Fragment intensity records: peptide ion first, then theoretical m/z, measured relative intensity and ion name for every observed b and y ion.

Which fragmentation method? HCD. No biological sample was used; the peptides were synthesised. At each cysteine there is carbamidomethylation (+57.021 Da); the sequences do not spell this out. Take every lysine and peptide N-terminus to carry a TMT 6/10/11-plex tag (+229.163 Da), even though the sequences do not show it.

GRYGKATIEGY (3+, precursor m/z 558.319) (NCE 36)
182.08 -> I=100 [y1]
239.10 -> I=68 [y2]
717.93 -> I=55 [b9(2+)]
596.86 -> I=45 [b7(2+)]
653.41 -> I=33 [b8(2+)]
746.44 -> I=30 [b10(2+)]
222.15 -> I=23 [b2(2+)]
510.82 -> I=12 [b5(2+)]
546.34 -> I=12 [b6(2+)]
663.38 -> I=10 [b4]
368.15 -> I=7 [y3]
1230.66 -> I=7 [y9]
287.19 -> I=3 [b1]
303.68 -> I=3 [b3(2+)]
443.29 -> I=3 [b2]

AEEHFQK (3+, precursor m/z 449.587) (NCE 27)
348.68 -> I=100 [b4(2+)]
504.33 -> I=66 [y2]
559.29 -> I=43 [b3]
376.28 -> I=40 [y1]
651.40 -> I=38 [y3]
696.35 -> I=34 [b4]
422.21 -> I=25 [b5(2+)]
430.25 -> I=21 [b2]
326.21 -> I=17 [y3(2+)]
459.26 -> I=15 [y5(2+)]
486.24 -> I=13 [b6(2+)]
394.73 -> I=9 [y4(2+)]
843.42 -> I=2 [b5]

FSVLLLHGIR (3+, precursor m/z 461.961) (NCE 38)
563.34 -> I=100 [b3]
482.28 -> I=81 [y4]
676.42 -> I=74 [b4]
241.65 -> I=64 [y4(2+)]
345.22 -> I=64 [y3]
464.27 -> I=64 [b2]
595.37 -> I=41 [y5]
175.12 -> I=29 [y1]
789.51 -> I=22 [b5]
708.45 -> I=17 [y6]
377.24 -> I=16 [b1]
298.19 -> I=8 [y5(2+)]
288.20 -> I=5 [y2]
821.54 -> I=4 [y7]
902.59 -> I=3 [b6]
354.73 -> I=2 [y6(2+)]